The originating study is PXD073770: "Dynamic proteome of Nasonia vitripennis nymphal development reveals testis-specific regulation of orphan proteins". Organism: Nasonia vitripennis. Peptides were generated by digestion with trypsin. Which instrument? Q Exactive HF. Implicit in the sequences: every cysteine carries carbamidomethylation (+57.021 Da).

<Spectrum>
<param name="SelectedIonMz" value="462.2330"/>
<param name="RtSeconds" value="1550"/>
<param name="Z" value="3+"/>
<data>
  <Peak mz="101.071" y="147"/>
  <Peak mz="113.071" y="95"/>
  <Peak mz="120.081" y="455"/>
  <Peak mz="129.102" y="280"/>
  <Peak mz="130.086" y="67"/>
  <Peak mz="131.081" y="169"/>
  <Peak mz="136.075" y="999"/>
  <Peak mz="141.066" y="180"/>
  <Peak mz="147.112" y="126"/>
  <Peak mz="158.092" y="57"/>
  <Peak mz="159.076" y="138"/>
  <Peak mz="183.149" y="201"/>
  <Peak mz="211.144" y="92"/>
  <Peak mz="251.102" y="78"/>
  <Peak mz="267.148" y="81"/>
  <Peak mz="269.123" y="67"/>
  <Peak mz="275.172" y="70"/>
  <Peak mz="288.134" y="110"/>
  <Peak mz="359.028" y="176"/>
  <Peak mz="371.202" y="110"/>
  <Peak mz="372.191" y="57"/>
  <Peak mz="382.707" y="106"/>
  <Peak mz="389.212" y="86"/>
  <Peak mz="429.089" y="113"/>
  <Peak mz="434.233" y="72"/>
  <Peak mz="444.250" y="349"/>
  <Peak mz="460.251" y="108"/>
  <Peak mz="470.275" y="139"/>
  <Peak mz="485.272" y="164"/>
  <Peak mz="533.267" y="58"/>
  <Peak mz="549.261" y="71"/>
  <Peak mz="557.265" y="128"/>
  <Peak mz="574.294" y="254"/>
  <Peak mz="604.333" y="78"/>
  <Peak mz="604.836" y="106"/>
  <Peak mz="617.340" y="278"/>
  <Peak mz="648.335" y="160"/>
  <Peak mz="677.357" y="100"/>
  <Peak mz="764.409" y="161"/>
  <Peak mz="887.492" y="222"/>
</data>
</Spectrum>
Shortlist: {"KLQDYYNANGAK": 0.99}
Mods: none
Chemical formula: C61H93N17O20
Monoisotopic mass: 1383.6783 Da
Error: -0.8 ppm
Intensity explained: 41%
Bonds covered: 7 of 11
Source protein: Glucose-6-phosphate isomerase (100115189, A0A7M6UW58)
Protein positions: 15-26
Species: Nasonia vitripennis
Residues the ladder does not order: K1-D4, G10-A11
Assignments: 101.071 (imm(Q)) | 129.102 (y1-H2O+) | 130.086 (y1-NH3+) | 136.075 (imm(Y)) | 147.112 (y1+) | 275.172 (y3+) | 372.191 (y4-NH3+) | 389.212 (y4+) | 460.251 (y5+) | 485.272 (b4+) | 557.265 (y6-NH3+) | 574.294 (y6+) | 648.335 (b5+)
Probable co-eluting peptide: GTFFVSHK (2+, m/z 461.74): 159.076 (b2+) | 371.202 (y3+) | 470.275 (y4+) | 617.340 (y5+) | 764.409 (y6+)